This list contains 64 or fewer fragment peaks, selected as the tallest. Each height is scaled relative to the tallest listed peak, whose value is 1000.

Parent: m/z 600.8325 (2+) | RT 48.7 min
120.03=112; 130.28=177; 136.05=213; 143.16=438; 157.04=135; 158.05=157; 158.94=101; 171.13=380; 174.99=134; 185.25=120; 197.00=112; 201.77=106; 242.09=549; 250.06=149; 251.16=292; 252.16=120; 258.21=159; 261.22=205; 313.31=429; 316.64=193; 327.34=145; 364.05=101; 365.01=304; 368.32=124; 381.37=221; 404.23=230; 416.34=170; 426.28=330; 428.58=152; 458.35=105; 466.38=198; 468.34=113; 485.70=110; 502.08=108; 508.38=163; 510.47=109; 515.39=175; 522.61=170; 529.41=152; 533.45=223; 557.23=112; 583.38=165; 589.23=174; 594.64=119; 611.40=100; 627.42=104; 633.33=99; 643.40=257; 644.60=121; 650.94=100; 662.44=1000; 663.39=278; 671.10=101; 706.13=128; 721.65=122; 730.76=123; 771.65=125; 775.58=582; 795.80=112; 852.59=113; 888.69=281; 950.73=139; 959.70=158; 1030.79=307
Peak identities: 404.23 [y4], 533.45 [y5 +E], 662.44 [y6 +E], 775.58 [y7 +I], 888.69 [y8 +L], 959.70 [y9 +A], 1030.79 [y10 +A], 171.13 [b2 +AV], 242.09 [b3 +A], 313.31 [b4 +A], 426.28 [b5 +L], 515.39 [y5-H2O], 143.16 [a2], 663.39 [y6 M+1]
Candidate sequences:
1) AVAALIEEGTAR | 99%
PTMs: none
Theoretical neutral mass: 1199.6510 Da
Intensity explained: 43%
Backbone bonds with an ion: 7 of 11
Precursor neutral mass: 1199.650 Da
Order not shown by the fragments: A1-V2, G9-R12

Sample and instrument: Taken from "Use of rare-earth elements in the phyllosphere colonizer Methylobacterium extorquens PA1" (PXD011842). Origin (species): Methylorubrum extorquens PA1. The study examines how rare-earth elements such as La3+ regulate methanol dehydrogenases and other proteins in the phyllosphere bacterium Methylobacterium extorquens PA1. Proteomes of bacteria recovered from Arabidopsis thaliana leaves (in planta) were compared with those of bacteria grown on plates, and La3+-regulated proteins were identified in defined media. Sample conditions: strain: PA1; material: bacterial cells. Proteins were proteolysed with trypsin. Precursors were fragmented using HCD; instrument: Orbitrap Fusion. Expect fragment mass errors of up to 0.5 m/z.